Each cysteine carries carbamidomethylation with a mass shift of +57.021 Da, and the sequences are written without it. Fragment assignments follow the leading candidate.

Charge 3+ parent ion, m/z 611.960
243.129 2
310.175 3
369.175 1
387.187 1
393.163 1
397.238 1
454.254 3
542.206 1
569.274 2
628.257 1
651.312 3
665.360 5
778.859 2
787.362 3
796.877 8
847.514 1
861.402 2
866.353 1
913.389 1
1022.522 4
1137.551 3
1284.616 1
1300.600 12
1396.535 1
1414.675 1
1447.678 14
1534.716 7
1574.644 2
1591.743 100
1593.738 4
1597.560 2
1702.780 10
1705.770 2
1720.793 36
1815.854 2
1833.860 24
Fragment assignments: 310.175 -> y2; 665.360 -> y5; 397.238 -> y6++; 454.254 -> y7++; 1022.522 -> y8; 1137.551 -> y9; 569.274 -> y9++; 1300.600 -> y10; 1447.678 -> y11; 1534.716 -> y12; 1591.743 -> y13; 1720.793 -> y14; 387.187 -> b4; 787.362 -> y13-H2O++; 1702.780 -> y14-H2O; 369.175 -> b4-H2O; 1833.860 -> parent
Interpretation: LEGSFYDDNKNQIYK [very high]
Calculated mass: 1832.8581 Da
From protein: CarboxypepD_reg-like domain-containing protein (SAMN05444388_103111, A0A1M5KKC6)
Location: 247-261
Protein's organism: Flavobacterium johnsoniae
Neutral mass: 1832.858 Da
Residues whose order the peaks leave open: N11-I13, Y14-K15

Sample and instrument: Species: Flavobacterium johnsoniae. The digesting enzyme was trypsin. Instrument of acquisition: timsTOF Pro.